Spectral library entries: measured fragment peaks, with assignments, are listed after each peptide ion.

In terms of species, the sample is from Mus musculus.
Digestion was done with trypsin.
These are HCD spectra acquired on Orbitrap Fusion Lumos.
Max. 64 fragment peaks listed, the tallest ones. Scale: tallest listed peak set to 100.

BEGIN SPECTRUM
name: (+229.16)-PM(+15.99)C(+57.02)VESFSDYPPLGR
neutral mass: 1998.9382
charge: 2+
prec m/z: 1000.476
| mz | height | ion |
| ----- | ----- | ----- |
| 120.081 | 3 | imm. F |
| 136.076 | 7 | imm. Y |
| 175.119 | 10 | y1 |
| 178.204 | 12 |  |
| 230.170 | 32 | tag ion |
| 232.140 | 3 | y2 |
| 308.197 | 3 | internal-PPL |
| 382.245 | 6 |  |
| 410.260 | 4 | b2-CH4SO |
| 425.251 | 4 | y4-NH3 |
| 442.278 | 7 | y4 |
| 479.298 | 10 |  |
| 485.238 | 4 |  |
| 522.304 | 16 | y5-NH3 |
| 539.330 | 22 | y5 |
| 542.296 | 4 |  |
| 570.291 | 10 | b3-CH4SO |
| 641.364 | 5 |  |
| 669.359 | 5 | b4-CH4SO |
| 684.383 | 3 |  |
| 685.371 | 3 | y6-NH3 |
| 686.372 | 3 |  |
| 702.393 | 91 | y6 |
| 770.406 | 3 |  |
| 798.401 | 11 | b5-CH4SO |
| 862.400 | 3 | b5 |
| 885.433 | 6 | b6-CH4SO |
| 905.454 | 3 |  |
| 910.466 | 14 |  |
| 917.448 | 4 |  |
| 926.452 | 13 |  |
| 959.973 | 4 |  |
| 968.978 | 100 |  |
| 993.466 | 6 |  |
| 1033.506 | 3 | y9-H2O |
| 1051.518 | 3 | y9 |
| 1052.522 | 3 | y9 isotope |
| 1118.539 | 3 |  |
| 1120.538 | 4 | y10-H2O |
| 1138.551 | 7 | y10 |
| 1139.555 | 10 |  |
| 1150.512 | 3 |  |
| 1234.561 | 33 | b9-CH4SO |
| 1235.564 | 47 | b9-CH4SO isotope |
| 1267.595 | 4 | y11 |
| 1268.596 | 8 |  |
| 1298.559 | 5 | b9 |
| 1299.561 | 9 |  |
| 1366.662 | 5 | y12 |
| 1367.665 | 11 |  |
| 1370.631 | 5 |  |
| 1397.622 | 5 | b10-CH4SO |
| 1398.626 | 11 |  |
| 1462.621 | 3 |  |
| 1526.693 | 3 | y13 |
| 1527.695 | 8 |  |
| 1610.733 | 6 |  |
| 1679.755 | 6 |  |
| 1707.785 | 15 |  |
| 1761.799 | 4 |  |
| 1764.808 | 6 |  |
| 1778.821 | 13 |  |
| 1781.830 | 16 |  |
| 1782.830 | 21 |  |
END SPECTRUM
Confidence: secure, 98%

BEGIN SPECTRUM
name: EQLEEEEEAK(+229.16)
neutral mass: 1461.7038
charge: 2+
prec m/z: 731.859
| mz | height | ion |
| ----- | ----- | ----- |
| 147.076 | 14 |  |
| 178.198 | 6 |  |
| 178.204 | 18 |  |
| 195.076 | 8 |  |
| 197.129 | 8 |  |
| 212.103 | 11 |  |
| 213.087 | 9 |  |
| 215.139 | 12 | internal-LE-CO |
| 223.071 | 11 |  |
| 225.123 | 5 | internal-LE-H2O |
| 230.113 | 4 | a2 |
| 230.170 | 48 | tag ion |
| 231.098 | 7 | internal-EE-CO |
| 240.098 | 81 | b2-H2O |
| 241.082 | 53 | b2-NH3 |
| 243.134 | 35 | internal-LE |
| 248.181 | 4 |  |
| 258.109 | 65 | b2 |
| 259.093 | 30 | internal-EE |
| 308.161 | 15 |  |
| 324.119 | 4 |  |
| 325.187 | 15 |  |
| 326.171 | 5 |  |
| 336.156 | 5 |  |
| 342.130 | 5 |  |
| 352.114 | 10 |  |
| 353.182 | 37 | b3-H2O |
| 354.166 | 14 | b3-NH3 |
| 369.140 | 5 |  |
| 370.125 | 16 | internal-EEE-H2O |
| 371.193 | 13 | b3 |
| 372.177 | 11 | internal-LEE |
| 376.276 | 98 | y1 |
| 387.151 | 4 |  |
| 388.135 | 7 | internal-EEE |
| 437.204 | 4 |  |
| 447.313 | 100 | y2 |
| 465.198 | 9 |  |
| 482.225 | 7 | b4-H2O |
| 483.209 | 4 | b4-NH3 |
| 499.168 | 6 |  |
| 500.235 | 4 | b4 |
| 505.319 | 10 |  |
| 558.345 | 15 | y3-H2O |
| 576.356 | 81 | y3 |
| 619.361 | 10 |  |
| 634.363 | 4 |  |
| 687.387 | 18 | y4-H2O |
| 705.398 | 90 | y4 |
| 718.430 | 9 |  |
| 745.392 | 5 |  |
| 763.403 | 8 |  |
| 816.430 | 27 | y5-H2O |
| 834.441 | 90 | y5 |
| 847.472 | 12 |  |
| 927.461 | 8 |  |
| 945.472 | 29 | y6-H2O |
| 946.539 | 5 |  |
| 963.483 | 88 | y6 |
| 1056.505 | 9 |  |
| 1074.516 | 24 | y7-H2O |
| 1092.525 | 70 | y7 |
| 1187.597 | 5 | y8-H2O |
| 1205.609 | 38 | y8 |
END SPECTRUM
Confidence: secure, 99%